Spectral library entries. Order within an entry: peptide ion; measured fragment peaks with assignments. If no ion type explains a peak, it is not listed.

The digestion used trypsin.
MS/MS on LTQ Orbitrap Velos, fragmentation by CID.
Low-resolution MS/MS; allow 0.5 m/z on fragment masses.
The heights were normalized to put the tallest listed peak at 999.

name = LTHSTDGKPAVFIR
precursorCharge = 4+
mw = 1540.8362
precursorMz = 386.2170
|MZ|rel_int|Ion|
|:---|:---|:---|
|120.05|21|imm. F|
|218.23|107|y3++|
|288.26|130|y2|
|351.92|102|y6++|
|369.94|114|b11+++|
|435.37|261|y3|
|436.35|57|y3 isotope|
|444.50|109|y8++|
|477.20|999|y13+++|
|502.02|155|y9++|
|504.94|130|b10++|
|552.41|30|y10++|
|554.53|265|b11++|
|596.12|55|y11++|
|702.51|42|y6|
|703.56|22|y6 isotope|
$$$$
Match probability: 99%

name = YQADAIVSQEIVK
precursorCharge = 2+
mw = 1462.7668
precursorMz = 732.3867
|MZ|rel_int|Ion|
|:---|:---|:---|
|292.08|207|b2|
|359.25|65|y3|
|363.17|82|b3|
|471.32|62|y4-NH3|
|478.20|89|b4|
|488.32|92|y4|
|549.34|110|b5|
|616.40|135|y5|
|644.42|155|b6-H2O|
|662.39|304|b6|
|703.49|759|y6|
|704.46|165|y6 isotope|
|723.59|268|precursor-H2O++|
|761.39|227|b7|
|762.46|54|b7 isotope|
|802.55|974|y7|
|803.58|219|y7 isotope|
|848.61|56|b8|
|915.62|458|y8|
|916.61|97|y8 isotope|
|976.62|81|b9|
|986.66|231|y9|
|987.72|53|y9 isotope|
|1101.69|269|y10|
|1102.69|97|y10 isotope|
|1105.63|59|b10|
|1172.70|999|y11|
|1173.76|329|y11 isotope|
|1218.74|137|b11|
|1219.72|59|b11 isotope|
|1317.72|176|b12|
|1318.79|83|b12 isotope|
$$$$
Match probability: 99%